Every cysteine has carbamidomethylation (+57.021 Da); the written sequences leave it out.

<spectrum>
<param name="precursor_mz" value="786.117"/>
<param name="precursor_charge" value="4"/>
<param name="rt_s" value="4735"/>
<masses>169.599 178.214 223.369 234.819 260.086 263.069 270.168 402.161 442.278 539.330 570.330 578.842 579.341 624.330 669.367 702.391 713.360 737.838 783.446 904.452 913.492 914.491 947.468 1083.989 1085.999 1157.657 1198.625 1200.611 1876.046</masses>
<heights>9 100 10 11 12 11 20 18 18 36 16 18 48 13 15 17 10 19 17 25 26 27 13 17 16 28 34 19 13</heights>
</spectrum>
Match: SGDAAIVDM(+15.99)VPGK(+114.04)PM(+15.99)CVESFSDYPPLGR
P(correct): 90%
PTMs: oxidation on M9, a diglycine remnant of ubiquitin on K13 and oxidation on M15; Elemental formula: C134H209N35O46S3; Precursor neutral mass: 3140.439 Da; Order not fixed by the main ion series: S1-D3, I6-V10, P11-F20, S21-D22, P25-R28
Peak labels:
442.278  y4
539.330  y5
270.168  y5++
702.391  y6
904.452  y8
1083.989  y18++
260.086  b3
402.161  b5

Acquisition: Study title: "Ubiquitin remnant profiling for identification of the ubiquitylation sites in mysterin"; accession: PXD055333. Source organism: Homo sapiens. Sample details: strain: HEK293T; material: cells; genotype: mysterin RING finger mutant (H4014N) overexpression; extract: K-ε-GG ubiquitin remnant peptide enrichment. Cleavage enzyme: trypsin. Instrument and fragmentation method: Orbitrap Fusion Lumos, HCD.